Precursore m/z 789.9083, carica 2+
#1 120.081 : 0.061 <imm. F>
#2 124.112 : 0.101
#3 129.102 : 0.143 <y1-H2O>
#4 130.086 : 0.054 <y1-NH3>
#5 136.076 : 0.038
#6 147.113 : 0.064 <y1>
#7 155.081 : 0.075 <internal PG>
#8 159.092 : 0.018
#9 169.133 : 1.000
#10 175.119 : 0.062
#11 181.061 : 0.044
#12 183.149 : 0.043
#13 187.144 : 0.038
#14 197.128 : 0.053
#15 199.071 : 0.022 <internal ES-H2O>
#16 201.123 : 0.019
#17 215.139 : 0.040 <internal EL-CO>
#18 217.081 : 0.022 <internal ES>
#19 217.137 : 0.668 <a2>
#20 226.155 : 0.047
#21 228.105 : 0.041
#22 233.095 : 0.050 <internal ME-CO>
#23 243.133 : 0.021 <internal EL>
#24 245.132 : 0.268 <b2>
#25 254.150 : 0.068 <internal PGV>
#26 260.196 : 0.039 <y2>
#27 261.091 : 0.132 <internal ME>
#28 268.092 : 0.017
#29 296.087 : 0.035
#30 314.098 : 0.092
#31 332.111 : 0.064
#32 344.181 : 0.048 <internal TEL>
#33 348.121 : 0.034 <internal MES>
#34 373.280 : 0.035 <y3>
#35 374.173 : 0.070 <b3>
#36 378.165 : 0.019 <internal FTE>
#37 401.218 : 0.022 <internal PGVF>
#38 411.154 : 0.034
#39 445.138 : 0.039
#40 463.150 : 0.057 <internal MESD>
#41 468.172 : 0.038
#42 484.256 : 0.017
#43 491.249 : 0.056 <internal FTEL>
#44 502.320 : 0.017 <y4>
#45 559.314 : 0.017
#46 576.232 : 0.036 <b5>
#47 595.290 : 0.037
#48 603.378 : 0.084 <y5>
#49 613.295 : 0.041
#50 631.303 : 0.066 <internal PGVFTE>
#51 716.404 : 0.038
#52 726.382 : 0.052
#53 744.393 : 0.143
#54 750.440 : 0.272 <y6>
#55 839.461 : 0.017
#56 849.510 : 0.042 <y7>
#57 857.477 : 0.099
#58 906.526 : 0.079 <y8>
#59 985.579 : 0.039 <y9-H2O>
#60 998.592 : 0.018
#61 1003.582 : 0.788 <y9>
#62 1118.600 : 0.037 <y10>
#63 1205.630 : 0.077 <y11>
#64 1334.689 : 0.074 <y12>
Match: LMESDPGVFTELIK
Assignment confidence: 99%
Other contenders: none found
PTMs: none
Theoretical neutral mass: 1577.8011 Da
Matched intensity: 62%
Bond coverage: 12 of 13
Order not fixed by the main ion series: L1-M2

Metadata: The sample originates from Homo sapiens. Peptide fragmentation: HCD.